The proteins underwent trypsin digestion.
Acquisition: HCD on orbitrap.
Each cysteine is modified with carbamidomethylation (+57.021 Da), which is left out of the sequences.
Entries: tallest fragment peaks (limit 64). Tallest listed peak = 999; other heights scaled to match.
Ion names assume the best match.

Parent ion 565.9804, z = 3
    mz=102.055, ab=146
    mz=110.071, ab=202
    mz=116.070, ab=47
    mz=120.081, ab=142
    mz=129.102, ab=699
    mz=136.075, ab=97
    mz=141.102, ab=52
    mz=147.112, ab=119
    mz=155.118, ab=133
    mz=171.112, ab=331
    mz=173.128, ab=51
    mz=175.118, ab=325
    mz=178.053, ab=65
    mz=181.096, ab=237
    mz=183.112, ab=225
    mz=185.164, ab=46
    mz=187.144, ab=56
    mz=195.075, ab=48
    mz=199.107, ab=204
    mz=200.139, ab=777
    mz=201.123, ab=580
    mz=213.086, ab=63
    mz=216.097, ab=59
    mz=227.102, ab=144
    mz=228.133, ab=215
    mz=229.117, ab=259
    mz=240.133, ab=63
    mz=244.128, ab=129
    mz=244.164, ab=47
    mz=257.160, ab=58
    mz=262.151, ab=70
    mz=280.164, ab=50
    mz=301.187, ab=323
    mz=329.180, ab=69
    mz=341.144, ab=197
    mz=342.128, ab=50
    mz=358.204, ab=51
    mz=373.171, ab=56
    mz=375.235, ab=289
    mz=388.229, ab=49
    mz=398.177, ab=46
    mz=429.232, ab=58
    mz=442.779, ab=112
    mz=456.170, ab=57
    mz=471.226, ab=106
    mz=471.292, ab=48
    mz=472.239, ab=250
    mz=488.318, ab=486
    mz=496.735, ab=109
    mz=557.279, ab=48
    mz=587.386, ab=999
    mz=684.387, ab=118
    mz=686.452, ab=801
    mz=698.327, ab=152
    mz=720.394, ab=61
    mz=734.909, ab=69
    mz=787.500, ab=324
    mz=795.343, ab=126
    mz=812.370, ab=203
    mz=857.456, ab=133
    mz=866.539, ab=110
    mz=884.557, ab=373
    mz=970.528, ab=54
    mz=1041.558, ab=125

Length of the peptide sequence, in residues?
It contains 15 residues.

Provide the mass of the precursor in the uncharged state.
Applying (m/z − 1.00728) × 3 yields 1694.919 Da.

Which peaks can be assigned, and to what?
587.386 = y5, 686.452 = y6, 201.123 = a2, 488.318 = y4, 884.557 = y8, 171.112 = internal PT-CO, 175.118 = y1, 787.500 = y7, 375.235 = y3, 229.117 = b2, 472.239 = b4, 181.096 = internal PT-H2O, 199.107 = internal PT, 812.370 = b7, 341.144 = internal PEN, 698.327 = b6, 102.055 = immonium E, 227.102 = internal PE, 244.128 = internal KD, 795.343 = b7-NH3, 442.779 = y8++, 866.539 = y8-H2O, 496.735 = b9-H2O++, 213.086 = internal DP, 257.160 = y2-NH3, 456.170 = internal DPEN, 373.171 = internal EKD, 358.204 = y3-NH3, 342.128 = internal DPE, 471.292 = y4-NH3, 398.177 = b7-NH3++

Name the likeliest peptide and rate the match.
1) VEKDPENPTVVLTVR (prob. 99%)

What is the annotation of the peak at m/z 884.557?
Identity of m/z 884.557: y8 - the last 8 residues (PTVVLTVR), charge 1+.

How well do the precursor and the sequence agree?
The calculated m/z comes out at 565.9807, for an error of -0.5 ppm.

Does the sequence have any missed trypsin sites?
1 missed, following K3.

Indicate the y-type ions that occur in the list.
y1, y3, y4, y5, y6, y7 and y8.